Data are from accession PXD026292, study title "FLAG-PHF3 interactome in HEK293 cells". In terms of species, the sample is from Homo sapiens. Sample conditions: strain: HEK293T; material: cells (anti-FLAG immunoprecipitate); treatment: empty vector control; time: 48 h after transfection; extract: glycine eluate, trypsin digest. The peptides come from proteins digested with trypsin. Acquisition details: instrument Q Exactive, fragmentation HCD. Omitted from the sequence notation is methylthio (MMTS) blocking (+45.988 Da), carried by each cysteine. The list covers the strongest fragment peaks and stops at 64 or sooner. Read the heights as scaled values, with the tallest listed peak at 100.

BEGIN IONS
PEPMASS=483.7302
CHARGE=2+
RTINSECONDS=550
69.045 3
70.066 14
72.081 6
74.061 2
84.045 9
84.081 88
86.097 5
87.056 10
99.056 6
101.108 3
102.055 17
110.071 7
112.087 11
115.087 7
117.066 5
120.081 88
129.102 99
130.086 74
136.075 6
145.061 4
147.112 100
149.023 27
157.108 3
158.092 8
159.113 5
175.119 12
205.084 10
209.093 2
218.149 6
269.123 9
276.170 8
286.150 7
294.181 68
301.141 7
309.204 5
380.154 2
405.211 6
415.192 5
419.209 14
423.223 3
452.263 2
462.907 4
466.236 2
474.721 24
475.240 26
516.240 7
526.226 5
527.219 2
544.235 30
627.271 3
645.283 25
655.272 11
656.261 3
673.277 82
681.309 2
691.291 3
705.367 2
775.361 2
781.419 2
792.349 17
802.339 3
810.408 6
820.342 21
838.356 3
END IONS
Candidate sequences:
1) EREEEFK 99%
Formula: C41H63N11O16
Theoretical neutral mass: 965.4454 Da
Precursor mass error: +0.4 ppm
Bonds covered: 6 of 6
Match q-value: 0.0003
Organism: Homo sapiens
Precursor neutral mass: 965.446 Da
Order not fixed by the main ion series: none
Assigned peaks: y1 at 147.112, y1-H2O at 129.102, imm(K-NH3) at 84.081, imm(F) at 120.081, b5 at 673.277, y1-NH3 at 130.086, y2 at 294.181, b4 at 544.235, a5 at 645.283, parent-H2O++ at 474.721, b6 at 820.342, a6 at 792.349, a1 at 102.055, y6++ at 419.209, b5-H2O at 655.272, imm(R-NH3) at 112.087, b2-NH3 at 269.123, imm(E-H2O) at 84.045, y2-H2O at 276.170, a4 at 516.240, b2 at 286.150, y3-H2O at 405.211, b4-H2O at 526.226, b3 at 415.192, b6-H2O at 802.339, imm(K) at 101.108, y3 at 423.223, y5 at 681.309